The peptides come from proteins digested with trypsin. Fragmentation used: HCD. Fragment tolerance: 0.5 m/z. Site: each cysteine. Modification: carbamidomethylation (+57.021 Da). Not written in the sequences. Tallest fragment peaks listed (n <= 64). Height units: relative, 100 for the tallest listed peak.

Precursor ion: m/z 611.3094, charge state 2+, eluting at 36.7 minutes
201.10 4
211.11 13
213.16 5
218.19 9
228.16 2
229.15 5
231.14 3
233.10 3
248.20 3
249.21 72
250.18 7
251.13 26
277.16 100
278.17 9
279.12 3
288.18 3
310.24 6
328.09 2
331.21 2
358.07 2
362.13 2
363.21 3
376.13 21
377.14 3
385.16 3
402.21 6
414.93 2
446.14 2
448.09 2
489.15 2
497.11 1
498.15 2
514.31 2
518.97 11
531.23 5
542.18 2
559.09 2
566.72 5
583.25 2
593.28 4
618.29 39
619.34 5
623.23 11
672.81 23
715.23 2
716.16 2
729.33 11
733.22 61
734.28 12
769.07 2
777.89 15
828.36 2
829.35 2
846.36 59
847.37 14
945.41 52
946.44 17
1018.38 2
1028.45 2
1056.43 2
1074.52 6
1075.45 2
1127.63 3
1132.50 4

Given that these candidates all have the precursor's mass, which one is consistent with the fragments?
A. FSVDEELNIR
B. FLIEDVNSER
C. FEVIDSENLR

C
The counts of b and y ions that match are 3 for A, 2 for B and 11 for C.

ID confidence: firm
Peaks accounted for: b2 277.16, a2 249.21, y6 733.22, y7 846.36, y8 945.41, y5 618.29, b3 376.13, y8 M+1 946.44, y7 M+1 847.37, y6 M+1 734.28, y3 402.21, y9 1074.52, y5 M+1 619.34, y4 531.23, b3 M+1 377.14, y3-NH3 385.16, y2 288.18, y9 M+1 1075.45, y6-H2O 715.23, y9-H2O 1056.43, y7-H2O 828.36